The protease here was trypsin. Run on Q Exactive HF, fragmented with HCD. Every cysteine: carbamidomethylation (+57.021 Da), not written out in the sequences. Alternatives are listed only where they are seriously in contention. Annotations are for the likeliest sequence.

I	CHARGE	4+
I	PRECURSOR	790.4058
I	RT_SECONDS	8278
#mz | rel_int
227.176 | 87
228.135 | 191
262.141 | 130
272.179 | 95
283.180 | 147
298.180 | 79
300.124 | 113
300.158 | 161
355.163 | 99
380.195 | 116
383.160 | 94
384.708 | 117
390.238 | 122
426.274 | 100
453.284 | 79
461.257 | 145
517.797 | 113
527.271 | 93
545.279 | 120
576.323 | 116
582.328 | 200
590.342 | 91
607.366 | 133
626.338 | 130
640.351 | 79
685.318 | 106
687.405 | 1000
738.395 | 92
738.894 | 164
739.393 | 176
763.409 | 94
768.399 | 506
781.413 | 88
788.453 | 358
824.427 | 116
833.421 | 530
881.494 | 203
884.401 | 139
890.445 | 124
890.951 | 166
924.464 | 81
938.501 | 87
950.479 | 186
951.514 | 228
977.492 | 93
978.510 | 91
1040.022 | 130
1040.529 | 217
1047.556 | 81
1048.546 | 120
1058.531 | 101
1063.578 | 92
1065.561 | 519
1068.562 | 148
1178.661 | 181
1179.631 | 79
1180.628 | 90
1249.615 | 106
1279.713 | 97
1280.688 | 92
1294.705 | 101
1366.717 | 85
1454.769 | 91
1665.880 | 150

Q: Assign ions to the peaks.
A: 262.141 (y2); 390.238 (y3); 590.342 (y5); 687.405 (y6); 788.453 (y7); 951.514 (y8); 1065.561 (y9); 1178.661 (y10); 1279.713 (y11); 640.351 (y11^2); 1366.717 (y12); 833.421 (y15^2); 890.445 (y16^2); 1040.022 (y19^2); 781.413 (b8); 1047.556 (y9-18); 1048.546 (y9-17); 824.427 (y15-18^2); 763.409 (b8-18); 950.479 (b9-17); 1063.578 (b10-17); 1249.615 (b12-17); 738.395 (b14-18^2); 228.135 (internal IN); 283.180 (internal PGK); 298.180 (internal PSL); 300.158 (internal GLE); 426.274 (internal PSLK); 453.284 (internal PGKGL); 582.328 (internal PGKGLE); 738.894 (b14-18^2 M+1); 739.393 (b14-18^2 M+2); 890.951 (y16^2 M+1); 1040.529 (y19^2 M+1)

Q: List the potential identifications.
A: QAPGKGLEWIGEINPDSSTINYTPSLKDK (prob. 0.85) or other (prob. 0.15)

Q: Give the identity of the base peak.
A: mz=687.405; ion=y6; description=the last 6 residues (PSLKDK), charge 1+